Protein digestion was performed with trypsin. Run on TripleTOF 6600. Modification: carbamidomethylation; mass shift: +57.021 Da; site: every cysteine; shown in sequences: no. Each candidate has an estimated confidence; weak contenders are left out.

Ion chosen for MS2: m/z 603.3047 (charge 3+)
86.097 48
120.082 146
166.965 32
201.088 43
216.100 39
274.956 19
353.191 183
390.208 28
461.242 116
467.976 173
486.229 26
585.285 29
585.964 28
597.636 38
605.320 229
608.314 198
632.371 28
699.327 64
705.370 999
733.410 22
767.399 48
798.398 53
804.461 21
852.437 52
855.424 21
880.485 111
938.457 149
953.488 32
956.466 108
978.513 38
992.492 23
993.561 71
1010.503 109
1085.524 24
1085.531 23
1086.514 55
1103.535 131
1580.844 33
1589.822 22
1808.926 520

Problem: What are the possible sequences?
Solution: AEGVEVNVGTFPFAASGR, high

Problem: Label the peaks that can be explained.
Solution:
y7: 705.37
y6: 608.31
y7 2+: 353.19
b10-H2O: 938.46
immonium F: 120.08
b11: 1103.54
y5: 461.24
y10: 1010.50
b10: 956.47
b7: 699.33
b11-NH3: 1086.51
b8: 798.40
y8: 852.44
y15-NH3 2+: 767.40
b2: 201.09
prec-NH3 3+: 597.64
y9: 953.49
b6: 585.29
y4: 390.21
b11-H2O: 1085.52
y10-H2O: 992.49
y16-H2O: 1589.82
b9: 855.42

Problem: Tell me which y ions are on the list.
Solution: y4, y5, y6, y7, y8, y9 and y10.

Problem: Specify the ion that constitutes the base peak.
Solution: Ion y7 is the peak at m/z 705.370: the last 7 residues (PFAASGR), charge 1+.

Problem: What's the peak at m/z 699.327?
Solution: The ion b7 gives the peak at m/z 699.327; it corresponds to the first 7 residues (AEGVEVN), charge 1+.

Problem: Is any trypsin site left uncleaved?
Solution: Missed sites: 0.